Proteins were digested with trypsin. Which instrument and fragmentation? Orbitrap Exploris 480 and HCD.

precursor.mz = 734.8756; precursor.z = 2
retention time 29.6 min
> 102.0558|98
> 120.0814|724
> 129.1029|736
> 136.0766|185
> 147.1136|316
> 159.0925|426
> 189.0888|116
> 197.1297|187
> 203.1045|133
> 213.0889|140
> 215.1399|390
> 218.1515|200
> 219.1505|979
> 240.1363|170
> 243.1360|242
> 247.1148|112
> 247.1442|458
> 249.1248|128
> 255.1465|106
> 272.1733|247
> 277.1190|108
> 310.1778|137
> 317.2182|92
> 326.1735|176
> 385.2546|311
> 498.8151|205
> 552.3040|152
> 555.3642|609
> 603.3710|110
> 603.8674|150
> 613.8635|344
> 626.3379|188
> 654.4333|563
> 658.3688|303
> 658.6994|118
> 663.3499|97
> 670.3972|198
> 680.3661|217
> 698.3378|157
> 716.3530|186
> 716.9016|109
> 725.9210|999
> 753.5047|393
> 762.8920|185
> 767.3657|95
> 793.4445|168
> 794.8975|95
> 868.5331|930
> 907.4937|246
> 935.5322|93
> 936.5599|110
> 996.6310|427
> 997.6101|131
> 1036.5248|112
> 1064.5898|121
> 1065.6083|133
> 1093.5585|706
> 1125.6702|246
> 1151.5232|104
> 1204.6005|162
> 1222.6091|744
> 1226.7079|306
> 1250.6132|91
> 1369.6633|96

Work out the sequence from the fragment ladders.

Precursor (2+) at m/z 734.8756: neutral mass 1467.737 Da.

y series, read from the C-terminus, beginning at water plus a proton (19.018):
y1 147.1136: +128.0958 = K
y2 310.1778: +163.0642 = Y
y4 552.3040: +242.1262 = a gap that could be E + L/I, or K + N
y5 680.3661: +128.0621 = Q
y6 793.4445: +113.0784 = L/I
y7 907.4937: +114.0492 = N
y8 1036.5248: +129.0311 = E
y9 1093.5585: +57.0337 = G
y10 1222.6091: +129.0506 = E
y11 1369.6633: +147.0542 = F
From the last y ion to the whole peptide (MH+): 99.08 = V

These steps get as far as VFEGENLQ[242.1262]YK, leaving the gaps open. Any L could be I.

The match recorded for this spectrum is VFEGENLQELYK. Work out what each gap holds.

The gap of 242.1262 is EL, calculated 242.127.
Total: 1467.725 Da calculated, 1467.737 Da from the precursor.

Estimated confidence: 99%
What each peak is:
- 102.06: imm(E)
- 120.08: imm(F)
- 129.10: y1-H2O+
- 136.08: imm(Y)
- 147.11: y1+
- 219.15: a2+
- 247.14: b2+
- 310.18: y2+
- 552.30: y4+
- 663.35: y5-NH3+
- 680.37: y5+
- 793.44: y6+
- 907.49: y7+
- 1036.52: y8+
- 1093.56: y9+
- 1204.60: y10-H2O+
- 1222.61: y10+
- 1369.66: y11+